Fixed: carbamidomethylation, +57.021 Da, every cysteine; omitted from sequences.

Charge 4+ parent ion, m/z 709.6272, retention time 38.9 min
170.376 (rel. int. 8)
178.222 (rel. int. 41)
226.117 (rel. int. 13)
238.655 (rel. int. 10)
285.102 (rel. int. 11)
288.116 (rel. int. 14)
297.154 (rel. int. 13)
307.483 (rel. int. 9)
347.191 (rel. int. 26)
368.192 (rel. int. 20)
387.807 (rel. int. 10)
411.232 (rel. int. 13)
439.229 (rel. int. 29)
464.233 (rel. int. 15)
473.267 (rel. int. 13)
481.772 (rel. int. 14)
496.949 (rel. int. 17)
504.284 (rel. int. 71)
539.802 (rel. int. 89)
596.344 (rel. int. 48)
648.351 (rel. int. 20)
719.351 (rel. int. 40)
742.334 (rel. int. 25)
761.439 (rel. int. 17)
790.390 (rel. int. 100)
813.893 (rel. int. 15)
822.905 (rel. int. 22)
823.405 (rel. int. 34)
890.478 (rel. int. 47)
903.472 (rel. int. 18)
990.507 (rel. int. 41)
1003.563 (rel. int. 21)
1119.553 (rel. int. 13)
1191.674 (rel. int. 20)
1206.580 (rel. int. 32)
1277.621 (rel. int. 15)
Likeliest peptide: AAHKVTASVAAALPAGAAASESIADSAVAEK, highly likely, 90%
Formula: C121H203N35O43
Explained intensity: 70%
Backbone bonds with an ion: 11 of 30
Source protein: DoxX (MSMEI_3172, I7FDP6)
Species: Mycolicibacterium smegmatis
Precursor neutral mass: 2834.480 Da
Order taken from the database: A1-A11, P14-A18, D25-V28, A29-K31
Peak annotations:
226.117 PAG internal
288.116 ASE internal
297.154 PAGA internal
347.191 y3
368.192 PAGAA internal
439.229 PAGAAA internal
504.284 b11(2+)
539.802 b12(2+)
596.344 b13(2+)
719.351 y7
790.390 y8
813.893 y18-H2O(2+)
822.905 y18(2+)
823.405 y18(2+) 13C
903.472 y9
990.507 y10
1119.553 y11
1191.674 b13
1206.580 y12
1277.621 y13

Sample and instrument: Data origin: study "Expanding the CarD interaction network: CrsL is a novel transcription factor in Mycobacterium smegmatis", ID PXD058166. This sample is of Mycolicibacterium smegmatis origin. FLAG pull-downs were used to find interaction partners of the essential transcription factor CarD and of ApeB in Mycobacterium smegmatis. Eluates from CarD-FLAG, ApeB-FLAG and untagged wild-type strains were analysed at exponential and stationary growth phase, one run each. Conditions of this sample: material: cells; genotype: wild type (untagged); time: stationary phase (24 h); medium: Middlebrook 7H9 with 0.2% glycerol and 0.05% Tween 80; extract: anti-FLAG immunoprecipitation eluate. enzyme=trypsin. Run on Orbitrap Fusion Lumos, fragmented with HCD.